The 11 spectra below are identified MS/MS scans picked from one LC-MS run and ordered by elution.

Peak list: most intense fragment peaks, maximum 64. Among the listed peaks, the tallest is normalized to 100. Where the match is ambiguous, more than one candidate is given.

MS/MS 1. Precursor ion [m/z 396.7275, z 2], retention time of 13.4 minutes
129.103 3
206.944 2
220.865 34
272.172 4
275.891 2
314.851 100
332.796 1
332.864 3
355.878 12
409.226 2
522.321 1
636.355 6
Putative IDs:
1. GVNLHPR 90%
Peak identities: 129.103 (a2+); 272.172 (y2+); 409.226 (y3+); 522.321 (y4+); 636.355 (y5+)

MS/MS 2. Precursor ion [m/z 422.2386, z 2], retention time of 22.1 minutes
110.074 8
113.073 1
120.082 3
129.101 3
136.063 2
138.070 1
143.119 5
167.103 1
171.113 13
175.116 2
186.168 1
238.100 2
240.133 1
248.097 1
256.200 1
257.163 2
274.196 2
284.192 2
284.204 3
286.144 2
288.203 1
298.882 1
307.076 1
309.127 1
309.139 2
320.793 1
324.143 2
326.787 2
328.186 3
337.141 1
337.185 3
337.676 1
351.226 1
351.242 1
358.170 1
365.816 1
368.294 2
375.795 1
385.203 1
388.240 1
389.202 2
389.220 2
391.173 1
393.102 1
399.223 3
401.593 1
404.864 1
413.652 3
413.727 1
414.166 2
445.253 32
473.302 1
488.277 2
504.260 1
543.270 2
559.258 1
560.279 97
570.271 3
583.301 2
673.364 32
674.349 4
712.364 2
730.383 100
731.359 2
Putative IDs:
1. LGIDGNVR 99%
Peak identities: 143.119 (a2+); 171.113 (b2+); 175.116 (y1+); 256.200 (a3+); 257.163 (y2-NH3+); 284.192 (b3+); 286.144 (int GID); 328.186 (y6-H2O++); 337.185 (y6++); 399.223 (b4+); 413.727 (precursor-NH3++); 445.253 (y4+); 560.279 (y5+); 673.364 (y6+); 712.364 (y7-H2O+); 730.383 (y7+)

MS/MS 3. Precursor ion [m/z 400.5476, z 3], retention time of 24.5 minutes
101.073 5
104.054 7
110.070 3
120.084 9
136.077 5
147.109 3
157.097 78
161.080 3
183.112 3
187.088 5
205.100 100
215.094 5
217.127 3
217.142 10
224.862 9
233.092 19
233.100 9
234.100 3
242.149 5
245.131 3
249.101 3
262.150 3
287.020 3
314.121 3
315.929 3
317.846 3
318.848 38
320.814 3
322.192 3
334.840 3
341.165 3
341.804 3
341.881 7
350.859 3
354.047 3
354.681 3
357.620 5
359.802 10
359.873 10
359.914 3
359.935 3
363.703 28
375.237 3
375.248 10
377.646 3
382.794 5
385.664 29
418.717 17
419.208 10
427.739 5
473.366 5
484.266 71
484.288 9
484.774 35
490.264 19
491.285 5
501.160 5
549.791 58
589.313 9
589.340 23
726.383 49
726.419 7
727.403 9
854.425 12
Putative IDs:
1. TMIQHVDLSR 99%
Peak identities: 101.073 (immonium Q); 104.054 (immonium M); 110.070 (immonium H); 205.100 (a2+); 233.092 (b2+); 242.149 (int IQ); 245.131 (y2-NH3+); 262.150 (y2+); 354.681 (y6-H2O++); 363.703 (y6++); 375.237 (y3+); 418.717 (y7-H2O++); 419.208 (y7-NH3++); 427.739 (y7++); 484.266 (y8++); 484.774 (y8++ isotope); 490.264 (y4+); 549.791 (y9++); 589.340 (y5+); 726.383 (y6+); 854.425 (y7+)

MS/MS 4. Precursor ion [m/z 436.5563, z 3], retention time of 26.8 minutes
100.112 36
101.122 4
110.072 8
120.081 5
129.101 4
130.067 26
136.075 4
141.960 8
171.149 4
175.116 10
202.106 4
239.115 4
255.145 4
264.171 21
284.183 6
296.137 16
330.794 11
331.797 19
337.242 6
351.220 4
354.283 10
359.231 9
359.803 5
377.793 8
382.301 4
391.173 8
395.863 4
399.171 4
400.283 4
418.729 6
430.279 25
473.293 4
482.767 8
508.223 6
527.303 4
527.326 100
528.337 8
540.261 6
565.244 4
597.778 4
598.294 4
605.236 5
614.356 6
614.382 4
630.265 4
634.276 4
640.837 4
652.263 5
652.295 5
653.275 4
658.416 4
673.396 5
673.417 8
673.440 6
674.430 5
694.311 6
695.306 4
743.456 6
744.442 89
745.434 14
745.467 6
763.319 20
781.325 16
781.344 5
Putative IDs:
1. SAHPDWSPAAIR 99%
Peak identities: 110.072 (immonium H); 175.116 (y1+); 264.171 (y5++); 296.137 (b3+); 359.231 (y3+); 391.173 (b7++); 399.171 (int PDW); 430.279 (y4+); 508.223 (b5+); 527.326 (y5+); 528.337 (y5+ isotope); 614.356 (y6+); 694.311 (b6+); 695.306 (b6+ isotope); 763.319 (b7-H2O+); 781.325 (b7+)

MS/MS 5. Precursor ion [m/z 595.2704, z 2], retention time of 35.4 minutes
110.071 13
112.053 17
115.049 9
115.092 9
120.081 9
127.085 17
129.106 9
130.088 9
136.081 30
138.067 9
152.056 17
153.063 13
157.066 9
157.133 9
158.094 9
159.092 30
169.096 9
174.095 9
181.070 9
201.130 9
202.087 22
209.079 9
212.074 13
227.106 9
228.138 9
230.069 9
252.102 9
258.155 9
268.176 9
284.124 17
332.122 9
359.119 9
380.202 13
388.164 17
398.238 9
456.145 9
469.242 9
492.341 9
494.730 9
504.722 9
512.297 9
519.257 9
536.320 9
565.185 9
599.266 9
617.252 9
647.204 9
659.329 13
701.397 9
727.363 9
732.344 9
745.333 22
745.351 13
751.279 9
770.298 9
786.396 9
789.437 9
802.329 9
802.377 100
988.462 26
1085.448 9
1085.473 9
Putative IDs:
1. NSWGPEWGEK 90%
Peak identities: 129.106 (y1-H2O+); 130.088 (y1-NH3+); 159.092 (immonium W); 202.087 (b2+); 284.124 (int GPE); 388.164 (b3+); 494.730 (y8++); 519.257 (y4+); 727.363 (y6-H2O+); 745.351 (y6+); 802.377 (y7+); 988.462 (y8+)

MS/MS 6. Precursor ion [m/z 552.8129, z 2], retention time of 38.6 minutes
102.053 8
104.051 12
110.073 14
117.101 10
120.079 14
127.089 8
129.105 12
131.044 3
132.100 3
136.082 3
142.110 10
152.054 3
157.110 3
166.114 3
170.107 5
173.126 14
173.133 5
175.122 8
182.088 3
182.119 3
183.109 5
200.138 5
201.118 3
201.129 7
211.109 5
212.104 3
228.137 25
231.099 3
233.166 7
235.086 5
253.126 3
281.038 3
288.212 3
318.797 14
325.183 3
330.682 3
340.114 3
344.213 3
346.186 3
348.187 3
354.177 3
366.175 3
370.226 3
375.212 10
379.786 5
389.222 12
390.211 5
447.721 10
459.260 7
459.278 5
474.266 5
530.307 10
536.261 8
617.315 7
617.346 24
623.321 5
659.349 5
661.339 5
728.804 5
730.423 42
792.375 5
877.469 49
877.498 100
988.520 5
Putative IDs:
1. VQFLSAINGR 99%
Peak identities: 120.079 (immonium F); 157.110 (y1-H2O+); 173.133 (int LS-CO); 175.122 (y1+); 200.138 (a2+); 201.129 (int LS); 211.109 (b2-NH3+); 228.137 (b2+); 346.186 (y3+); 375.212 (b3+); 389.222 (int QFL); 459.260 (y4+); 530.307 (y5+); 617.346 (y6+); 730.423 (y7+); 877.498 (y8+); 988.520 (y9-NH3+)

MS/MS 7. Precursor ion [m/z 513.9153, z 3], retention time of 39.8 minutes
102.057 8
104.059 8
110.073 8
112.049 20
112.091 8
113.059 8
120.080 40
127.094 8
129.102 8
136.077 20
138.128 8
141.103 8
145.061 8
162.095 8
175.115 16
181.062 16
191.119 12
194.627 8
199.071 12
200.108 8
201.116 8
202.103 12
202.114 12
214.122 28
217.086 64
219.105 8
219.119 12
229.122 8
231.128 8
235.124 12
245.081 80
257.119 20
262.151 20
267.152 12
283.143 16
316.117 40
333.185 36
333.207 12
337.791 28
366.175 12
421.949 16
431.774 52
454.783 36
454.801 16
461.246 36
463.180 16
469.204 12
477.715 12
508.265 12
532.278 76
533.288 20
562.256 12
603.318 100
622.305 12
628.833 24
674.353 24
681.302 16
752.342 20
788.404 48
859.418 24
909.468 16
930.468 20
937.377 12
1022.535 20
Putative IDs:
1. DEAFFAANAAAQASR 99%
Peak identities: 102.057 (immonium E); 120.080 (immonium F); 175.115 (y1+); 214.122 (int AAA); 217.086 (a2+); 231.128 (y4++); 245.081 (b2+); 257.119 (int AAN); 262.151 (y2+); 316.117 (b3+); 333.185 (y3+); 366.175 (int AFF); 461.246 (y4+); 463.180 (b4+); 532.278 (y5+); 533.288 (y5+ isotope); 603.318 (y6+); 674.353 (y7+); 681.302 (b6+); 752.342 (b7+); 788.404 (y8+); 859.418 (y9+); 930.468 (y10+); 937.377 (b9+)

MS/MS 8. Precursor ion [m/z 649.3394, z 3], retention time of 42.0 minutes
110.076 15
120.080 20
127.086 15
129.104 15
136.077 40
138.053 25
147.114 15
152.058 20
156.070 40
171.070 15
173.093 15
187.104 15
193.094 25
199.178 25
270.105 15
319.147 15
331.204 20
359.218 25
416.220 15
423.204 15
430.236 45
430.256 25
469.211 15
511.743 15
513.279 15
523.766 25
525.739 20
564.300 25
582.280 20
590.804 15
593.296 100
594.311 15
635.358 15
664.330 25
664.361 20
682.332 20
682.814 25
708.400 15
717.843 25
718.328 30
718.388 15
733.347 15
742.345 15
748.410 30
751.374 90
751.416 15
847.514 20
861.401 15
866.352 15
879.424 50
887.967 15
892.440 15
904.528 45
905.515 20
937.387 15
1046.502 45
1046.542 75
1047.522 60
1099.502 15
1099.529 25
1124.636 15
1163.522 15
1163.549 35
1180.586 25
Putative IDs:
1. LDHGVLLVGYGASAYAPSR 90%
Peak identities: 136.077 (immonium Y); 423.204 (b4+); 430.236 (y4+); 590.804 (y12-H2O++); 593.296 (y5+); 635.358 (b6+); 664.330 (y6+); 733.347 (y7-H2O+); 748.410 (b7+); 751.374 (y7+); 847.514 (b8+); 861.401 (y9-H2O+); 879.424 (y9+); 904.528 (b9+); 1099.529 (y11+); 1124.636 (b11+); 1180.586 (y12-H2O+)

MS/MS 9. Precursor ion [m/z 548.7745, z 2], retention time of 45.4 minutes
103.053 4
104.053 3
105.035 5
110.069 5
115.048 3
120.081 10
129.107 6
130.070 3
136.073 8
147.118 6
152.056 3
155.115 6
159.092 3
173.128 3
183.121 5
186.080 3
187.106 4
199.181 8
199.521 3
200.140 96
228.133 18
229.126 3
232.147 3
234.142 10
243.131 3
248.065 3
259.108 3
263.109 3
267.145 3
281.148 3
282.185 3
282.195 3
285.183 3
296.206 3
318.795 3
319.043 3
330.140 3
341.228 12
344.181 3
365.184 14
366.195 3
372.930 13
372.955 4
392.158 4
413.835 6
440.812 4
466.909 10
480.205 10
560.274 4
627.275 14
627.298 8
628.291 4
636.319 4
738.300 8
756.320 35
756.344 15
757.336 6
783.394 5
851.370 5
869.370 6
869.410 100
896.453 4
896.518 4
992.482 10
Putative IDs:
1. NLLEFDMSK 99%
Peak identities: 104.053 (immonium M); 120.081 (immonium F); 147.118 (y1+); 200.140 (a2+); 228.133 (b2+); 234.142 (y2+); 243.131 (int LE); 341.228 (b3+); 365.184 (y3+); 480.205 (y4+); 627.275 (y5+); 738.300 (y6-H2O+); 756.320 (y6+); 757.336 (y6+ isotope); 851.370 (y7-H2O+); 869.410 (y7+)

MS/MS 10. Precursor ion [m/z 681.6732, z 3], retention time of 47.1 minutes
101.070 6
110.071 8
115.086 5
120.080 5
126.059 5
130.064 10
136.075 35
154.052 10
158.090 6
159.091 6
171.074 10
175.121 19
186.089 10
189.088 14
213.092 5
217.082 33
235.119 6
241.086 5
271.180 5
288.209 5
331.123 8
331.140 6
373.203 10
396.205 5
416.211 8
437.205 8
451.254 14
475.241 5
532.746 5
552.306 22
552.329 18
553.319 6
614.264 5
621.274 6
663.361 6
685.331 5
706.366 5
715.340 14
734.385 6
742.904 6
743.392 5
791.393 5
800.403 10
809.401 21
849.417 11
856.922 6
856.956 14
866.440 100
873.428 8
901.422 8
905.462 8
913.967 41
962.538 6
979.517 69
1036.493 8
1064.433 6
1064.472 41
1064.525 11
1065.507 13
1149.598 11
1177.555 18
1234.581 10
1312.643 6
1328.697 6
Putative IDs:
1. SENLDRWYLGQETYLR 99%
Peak identities: 101.070 (immonium Q); 136.075 (immonium Y); 158.090 (y1-NH3+); 159.091 (immonium W); 175.121 (y1+); 186.089 (int GQ); 189.088 (a2+); 217.082 (b2+); 271.180 (y2-NH3+); 288.209 (y2+); 331.123 (b3+); 396.205 (y6-H2O++); 451.254 (y3+); 532.746 (b8++); 552.306 (y4+); 621.274 (int DRWY); 663.361 (y5-H2O+); 715.340 (b6+); 734.385 (y11-NH3++); 742.904 (y11++); 791.393 (y6-H2O+); 800.403 (y12++); 809.401 (y6+); 849.417 (y7-NH3+); 856.956 (y13++); 866.440 (y7+); 873.428 (a7+); 901.422 (b7+); 905.462 (y14-NH3++); 913.967 (y14++); 979.517 (y8+); 1036.493 (a8+); 1064.472 (b8+); 1177.555 (b9+); 1234.581 (b10+); 1328.697 (y10+)

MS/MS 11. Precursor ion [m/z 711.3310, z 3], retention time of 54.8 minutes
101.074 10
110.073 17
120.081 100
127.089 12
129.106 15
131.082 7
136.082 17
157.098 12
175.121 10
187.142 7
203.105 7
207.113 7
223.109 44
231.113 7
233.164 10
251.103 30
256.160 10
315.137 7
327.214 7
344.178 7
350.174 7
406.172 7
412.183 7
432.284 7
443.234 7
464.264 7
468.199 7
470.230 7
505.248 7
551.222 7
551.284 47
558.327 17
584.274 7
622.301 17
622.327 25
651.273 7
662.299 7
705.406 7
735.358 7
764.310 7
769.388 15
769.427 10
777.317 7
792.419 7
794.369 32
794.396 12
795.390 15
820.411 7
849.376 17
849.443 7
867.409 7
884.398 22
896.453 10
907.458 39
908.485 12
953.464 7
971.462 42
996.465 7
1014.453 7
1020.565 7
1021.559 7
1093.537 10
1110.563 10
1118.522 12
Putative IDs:
1. SYVNSQTSFFSDFASAM[Oxidation]VK 99%
Peak identities: 101.074 (immonium Q); 120.081 (immonium F); 129.106 (y1-H2O+); 223.109 (a2+); 251.103 (b2+); 350.174 (b3+); 464.264 (y4+); 551.284 (y5+); 558.327 (y6-CH4SO+); 622.327 (y6+); 662.299 (b6-NH3+); 769.388 (y7+); 820.411 (y8-CH4SO+); 849.376 (b8-H2O+); 867.409 (b8+); 884.398 (y8+); 907.458 (y9-CH4SO+); 953.464 (y9-H2O+); 971.462 (y9+); 996.465 (b9-H2O+); 1014.453 (b9+); 1118.522 (y10+)

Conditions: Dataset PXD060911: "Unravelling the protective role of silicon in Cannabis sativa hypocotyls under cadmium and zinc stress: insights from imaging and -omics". organism=Cannabis sativa. Digestion protease: trypsin. Instrument and fragmentation method: TripleTOF 6600, CID.